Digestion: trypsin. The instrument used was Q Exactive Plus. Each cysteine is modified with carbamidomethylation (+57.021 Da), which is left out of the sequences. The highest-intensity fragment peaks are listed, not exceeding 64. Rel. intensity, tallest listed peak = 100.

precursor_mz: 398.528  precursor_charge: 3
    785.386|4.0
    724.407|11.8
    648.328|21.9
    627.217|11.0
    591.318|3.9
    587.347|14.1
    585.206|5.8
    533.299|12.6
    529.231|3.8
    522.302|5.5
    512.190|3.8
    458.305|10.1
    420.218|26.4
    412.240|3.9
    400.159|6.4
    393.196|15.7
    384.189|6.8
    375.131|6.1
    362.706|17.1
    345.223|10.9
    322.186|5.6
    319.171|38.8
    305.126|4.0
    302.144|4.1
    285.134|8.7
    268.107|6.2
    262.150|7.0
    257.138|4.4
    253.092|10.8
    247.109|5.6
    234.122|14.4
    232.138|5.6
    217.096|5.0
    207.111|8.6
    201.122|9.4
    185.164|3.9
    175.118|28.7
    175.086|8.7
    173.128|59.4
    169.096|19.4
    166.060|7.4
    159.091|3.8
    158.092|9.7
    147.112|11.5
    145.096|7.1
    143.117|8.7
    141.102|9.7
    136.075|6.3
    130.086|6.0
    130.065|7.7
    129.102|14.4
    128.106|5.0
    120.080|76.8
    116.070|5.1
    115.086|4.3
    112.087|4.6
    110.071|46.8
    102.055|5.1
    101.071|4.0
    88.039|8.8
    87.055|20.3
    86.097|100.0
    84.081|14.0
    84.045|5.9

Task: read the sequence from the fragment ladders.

Precursor record: m/z 398.528 | charge 3+ | neutral mass 1192.562 Da.

The y series is read from the C-terminus and starts from water plus a proton (19.018):
y1 175.118: +156.100 = R
y2 262.150: +87.032 = S
y3 319.171: +57.021 = G
y4 420.218: +101.047 = T
y5 533.299: +113.081 = L/I
y6 648.328: +115.029 = D
y7 785.386: +137.058 = H
Delta (MH+ - last y): 408.18 = an unassigned stretch

Result: <408.18>HDLTGSR, incomplete where a mass is shown. I and L are not distinguished.

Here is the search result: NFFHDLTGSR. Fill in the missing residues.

- NFF: calculated 408.180, observed 408.18
The whole peptide comes to 1192.563 Da, against 1192.562 measured.

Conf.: high
Fragment annotation: 86.097: imm L/I | 87.055: a1 | 88.039: imm D | 110.071: imm H | 112.087: imm R-NH3 | 120.080: imm F | 158.092: y1-NH3 | 175.118: y1 | 234.122: a2 | 253.092: int(HD) | 257.138: int(FH-CO) | 262.150: y2 | 285.134: int(FH) | 302.144: y3-NH3 | 319.171: y3 | 384.189: y7-H2O²⁺ | 393.196: y7²⁺ | 400.159: int(FHD) | 420.218: y4 | 533.299: y5 | 648.328: y6 | 785.386: y7
Another precursor seems to contribute: SIPAVHEILGR, charge 3, m/z 397.90; its peaks: 201.122: b2 | 232.138: y2 | 345.223: y3 | 458.305: y4 | 587.347: y5 | 724.407: y6